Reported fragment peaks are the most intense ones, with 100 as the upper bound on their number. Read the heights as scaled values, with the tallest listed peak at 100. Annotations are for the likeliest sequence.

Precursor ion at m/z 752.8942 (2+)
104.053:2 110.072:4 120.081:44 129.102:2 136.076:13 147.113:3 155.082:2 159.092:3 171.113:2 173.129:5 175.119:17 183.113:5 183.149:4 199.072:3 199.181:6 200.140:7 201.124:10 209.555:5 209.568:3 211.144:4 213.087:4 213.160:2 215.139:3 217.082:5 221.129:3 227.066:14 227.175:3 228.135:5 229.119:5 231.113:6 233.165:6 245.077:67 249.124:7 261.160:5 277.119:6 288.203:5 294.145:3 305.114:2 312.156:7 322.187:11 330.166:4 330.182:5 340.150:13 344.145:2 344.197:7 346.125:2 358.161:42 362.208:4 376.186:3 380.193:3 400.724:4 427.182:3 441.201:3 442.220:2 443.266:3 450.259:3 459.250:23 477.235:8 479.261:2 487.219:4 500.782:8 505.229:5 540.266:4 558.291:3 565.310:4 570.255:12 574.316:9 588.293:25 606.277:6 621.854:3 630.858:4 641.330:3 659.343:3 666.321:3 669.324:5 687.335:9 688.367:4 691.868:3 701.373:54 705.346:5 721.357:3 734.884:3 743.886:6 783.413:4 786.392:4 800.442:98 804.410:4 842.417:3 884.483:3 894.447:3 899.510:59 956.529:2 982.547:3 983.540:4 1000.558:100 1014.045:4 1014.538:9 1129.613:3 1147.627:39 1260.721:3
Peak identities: 110.072 -> imm H, 120.081 -> imm F, 173.129 -> internal TV-CO, 175.119 -> y1+, 183.113 -> internal TV-H2O, 201.124 -> internal TV, 213.160 -> internal VL, 217.082 -> a2+, 221.129 -> internal FT-CO, 227.066 -> b2-H2O+, 229.119 -> internal DL, 231.113 -> internal FT-H2O, 233.165 -> internal LF-CO, 245.077 -> b2+, 249.124 -> internal FT, 261.160 -> internal LF, 322.187 -> y2+, 330.166 -> a3+, 340.150 -> b3-H2O+, 344.197 -> internal LFT-H2O, 358.161 -> b3+, 362.208 -> internal LFT, 376.186 -> internal DLF, 380.193 -> internal LEH, 400.724 -> y6++, 442.220 -> y3-NH3+, 450.259 -> y7++, 459.250 -> y3+, 477.235 -> a4+, 479.261 -> internal VLEH, 487.219 -> b4-H2O+, 500.782 -> y8++, 505.229 -> b4+, 565.310 -> y9-H2O++, 574.316 -> y9++, 588.293 -> y4+, 606.277 -> b5+, 621.854 -> y10-H2O++, 630.858 -> y10++, 687.335 -> b6-H2O+, 688.367 -> y11++, 701.373 -> y5+, 705.346 -> b6+, 743.886 -> precursor-H2O++, 783.413 -> y6-NH3+, 800.442 -> y6+, 804.410 -> b7+, 899.510 -> y7+, 982.547 -> y8-H2O+, 983.540 -> y8-NH3+, 1000.558 -> y8+, 1129.613 -> y9-H2O+, 1147.627 -> y9+, 1260.721 -> y10+
Candidates, best first: {"EDLFTVVLEHFR": "confident"}
Calculated monoisotopic mass: 1503.7722 Da | Precursor mass error: +1.1 ppm | Bond coverage: 11 of 11 | Protein match: Molybdopterin oxidoreductase (H16_A3292, Q0K6K5) | Position in protein: 411-422 | Stretches of unproven order: none

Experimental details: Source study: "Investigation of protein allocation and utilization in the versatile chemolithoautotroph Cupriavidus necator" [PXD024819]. The sample originates from Cupriavidus necator H16. Proteolysis was carried out with trypsin. Fragmentation by HCD; spectra measured on Q Exactive HF.